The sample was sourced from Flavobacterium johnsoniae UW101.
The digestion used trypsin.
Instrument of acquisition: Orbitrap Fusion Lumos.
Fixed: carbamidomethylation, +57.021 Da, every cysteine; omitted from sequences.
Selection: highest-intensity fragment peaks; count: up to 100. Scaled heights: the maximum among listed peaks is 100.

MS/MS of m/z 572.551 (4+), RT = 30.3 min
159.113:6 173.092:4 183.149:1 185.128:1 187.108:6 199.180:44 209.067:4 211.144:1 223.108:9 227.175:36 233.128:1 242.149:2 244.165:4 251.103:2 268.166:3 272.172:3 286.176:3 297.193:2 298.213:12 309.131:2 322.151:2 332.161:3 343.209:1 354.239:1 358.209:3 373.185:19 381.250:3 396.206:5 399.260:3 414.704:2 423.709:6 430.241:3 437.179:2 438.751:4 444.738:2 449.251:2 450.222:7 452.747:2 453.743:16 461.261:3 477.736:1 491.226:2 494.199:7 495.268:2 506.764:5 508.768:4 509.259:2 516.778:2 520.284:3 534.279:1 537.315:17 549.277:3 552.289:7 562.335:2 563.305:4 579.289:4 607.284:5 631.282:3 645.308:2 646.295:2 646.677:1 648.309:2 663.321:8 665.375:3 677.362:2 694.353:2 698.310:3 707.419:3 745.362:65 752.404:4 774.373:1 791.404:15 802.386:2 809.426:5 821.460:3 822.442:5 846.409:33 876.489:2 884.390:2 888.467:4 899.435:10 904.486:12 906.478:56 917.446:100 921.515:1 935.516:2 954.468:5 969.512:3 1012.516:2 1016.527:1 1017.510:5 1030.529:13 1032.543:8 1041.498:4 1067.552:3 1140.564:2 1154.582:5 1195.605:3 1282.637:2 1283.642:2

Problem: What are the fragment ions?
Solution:
906.478  y9
453.743  y9^2+
552.289  y5
159.113  a2
187.108  b2
1017.510  y10-NH3
809.426  y8
888.467  y9-H2O
752.404  y7
508.768  y10-H2O^2+
244.165  y2
969.512  y18^2+
549.277  internal PGSIGH
358.209  y3
665.375  y6
332.161  b3-H2O
509.259  y10-NH3^2+
495.268  y4
1140.564  b10
562.335  internal PITHI
677.362  internal PITHID
444.738  y9-H2O^2+
449.251  internal PITH
309.131  internal GHN
1016.527  y10-H2O
646.677  y18^3+

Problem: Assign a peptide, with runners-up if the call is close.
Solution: VSYPITHIDNIQPGSIGHNPK
Estimated confidence: confident, 99%

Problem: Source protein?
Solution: Phosphoenolpyruvate carboxykinase (ATP) (pckA, A5FK68), residues 325 to 345.